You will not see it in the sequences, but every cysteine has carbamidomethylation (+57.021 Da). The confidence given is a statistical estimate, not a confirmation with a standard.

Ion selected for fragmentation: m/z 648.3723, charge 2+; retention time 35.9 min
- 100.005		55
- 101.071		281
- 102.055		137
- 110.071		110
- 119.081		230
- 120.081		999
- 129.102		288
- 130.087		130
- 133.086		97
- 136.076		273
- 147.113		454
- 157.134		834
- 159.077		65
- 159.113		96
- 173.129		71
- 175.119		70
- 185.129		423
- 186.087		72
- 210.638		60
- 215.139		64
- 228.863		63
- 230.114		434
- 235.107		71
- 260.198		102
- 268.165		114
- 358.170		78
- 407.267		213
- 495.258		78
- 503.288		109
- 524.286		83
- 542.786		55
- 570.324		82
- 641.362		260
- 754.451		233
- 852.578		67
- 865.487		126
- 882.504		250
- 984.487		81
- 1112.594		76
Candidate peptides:
  AITQQIAYFLK [0.50]
  ALTQQIAYFLK [0.50]
Precursor neutral mass: 1294.730 Da
Ions assigned, taking the likeliest candidate: {"y1+": 147.113, "y2+": 260.198, "y3+": 407.267, "y4+": 570.324, "y5+": 641.362, "y6+": 754.451, "y7+": 882.504, "b2+": 185.129, "y1-H2O+": 129.102, "y1-NH3+": 130.087, "y7-NH3+": 865.487, "b3-H2O+": 268.165, "b5-H2O+": 524.286, "a2+": 157.134, "internal IT": 215.139, "internal TQ": 230.114, "internal AY": 235.107, "internal TQQ": 358.170, "internal IAYF": 495.258, "imm. Q": 101.071, "imm. F": 120.081, "imm. Y": 136.076}

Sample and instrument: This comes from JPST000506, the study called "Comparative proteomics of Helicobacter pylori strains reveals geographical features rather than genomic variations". Sample details: organism: Helicobacter pylori. Cleavage enzyme: trypsin.